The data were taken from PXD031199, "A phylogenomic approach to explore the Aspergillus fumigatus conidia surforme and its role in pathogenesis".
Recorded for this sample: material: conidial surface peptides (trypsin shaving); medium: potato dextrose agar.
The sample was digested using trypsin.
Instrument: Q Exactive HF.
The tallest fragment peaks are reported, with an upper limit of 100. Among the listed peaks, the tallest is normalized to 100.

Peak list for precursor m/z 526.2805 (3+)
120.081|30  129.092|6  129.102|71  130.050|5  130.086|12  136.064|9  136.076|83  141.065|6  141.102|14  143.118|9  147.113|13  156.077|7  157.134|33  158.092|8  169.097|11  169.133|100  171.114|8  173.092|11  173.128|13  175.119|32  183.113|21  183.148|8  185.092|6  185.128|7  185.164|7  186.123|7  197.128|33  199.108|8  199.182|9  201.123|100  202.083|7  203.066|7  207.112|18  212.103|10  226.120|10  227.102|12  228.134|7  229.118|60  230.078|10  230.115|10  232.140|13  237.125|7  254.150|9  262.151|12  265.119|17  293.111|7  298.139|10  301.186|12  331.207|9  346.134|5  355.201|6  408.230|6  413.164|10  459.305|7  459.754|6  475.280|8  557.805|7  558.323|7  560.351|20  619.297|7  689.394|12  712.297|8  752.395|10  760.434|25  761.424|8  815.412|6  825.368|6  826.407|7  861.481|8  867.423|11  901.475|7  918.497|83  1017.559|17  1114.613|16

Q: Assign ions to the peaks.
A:
Imm-Y 136.076
AP-CO internal 141.102
y1-NH3 158.092
AP internal 169.097
PV-CO internal 169.133
TA internal 173.092
y1 175.119
PV internal 197.128
a2 201.123
GTA-H2O internal 212.103
b2 229.118
GTA internal 230.115
y2 232.140
PVG internal 254.150
EY-CO internal 265.119
EY internal 293.111
y3 331.207
y4 459.305
y9++ 459.754
y11++ 557.805
y5 560.351
y6 689.394
y7 760.434
y8 861.481
y9-NH3 901.475
y9 918.497
y10 1017.559
y11 1114.613

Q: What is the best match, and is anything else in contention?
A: VEYAPVGTAETKVGR - firm

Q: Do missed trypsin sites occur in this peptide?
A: Missed after K12; count 1.

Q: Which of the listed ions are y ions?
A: y1, y2, y3, y4, y5, y6, y7, y8, y9, y10 and y11.

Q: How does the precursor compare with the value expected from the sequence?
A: The calculated m/z equals 526.2825; accordingly, the error equals -3.8 ppm.

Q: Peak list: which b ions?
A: b2.